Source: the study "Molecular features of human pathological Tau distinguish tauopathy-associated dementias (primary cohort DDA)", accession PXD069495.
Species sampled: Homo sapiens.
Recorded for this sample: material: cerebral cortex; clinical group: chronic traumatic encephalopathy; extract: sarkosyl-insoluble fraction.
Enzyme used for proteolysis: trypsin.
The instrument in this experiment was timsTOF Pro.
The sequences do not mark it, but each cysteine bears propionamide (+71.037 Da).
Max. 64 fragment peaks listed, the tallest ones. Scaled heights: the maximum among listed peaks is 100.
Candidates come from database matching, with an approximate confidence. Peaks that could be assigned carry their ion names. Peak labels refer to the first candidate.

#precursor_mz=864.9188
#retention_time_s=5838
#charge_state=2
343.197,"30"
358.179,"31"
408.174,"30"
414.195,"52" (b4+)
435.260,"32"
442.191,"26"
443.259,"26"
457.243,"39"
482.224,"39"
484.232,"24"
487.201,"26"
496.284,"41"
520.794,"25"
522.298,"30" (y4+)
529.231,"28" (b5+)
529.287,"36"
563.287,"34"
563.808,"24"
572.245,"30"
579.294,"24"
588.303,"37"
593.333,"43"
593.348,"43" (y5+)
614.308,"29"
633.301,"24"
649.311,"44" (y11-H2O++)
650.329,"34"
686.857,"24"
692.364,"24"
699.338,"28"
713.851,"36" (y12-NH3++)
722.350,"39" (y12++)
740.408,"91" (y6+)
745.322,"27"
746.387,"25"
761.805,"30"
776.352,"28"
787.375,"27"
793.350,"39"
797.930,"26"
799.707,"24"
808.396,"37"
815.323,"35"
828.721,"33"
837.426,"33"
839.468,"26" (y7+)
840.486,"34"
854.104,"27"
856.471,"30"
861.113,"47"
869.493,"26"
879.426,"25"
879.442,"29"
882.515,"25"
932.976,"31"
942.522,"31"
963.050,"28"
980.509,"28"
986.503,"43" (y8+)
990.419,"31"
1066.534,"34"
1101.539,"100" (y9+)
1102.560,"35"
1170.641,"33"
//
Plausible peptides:
- GVEQDVDM[Oxidation]VFASFIR: 99%
Theoretical neutral mass: 1727.8189 Da
Share of listed intensity explained: 25%
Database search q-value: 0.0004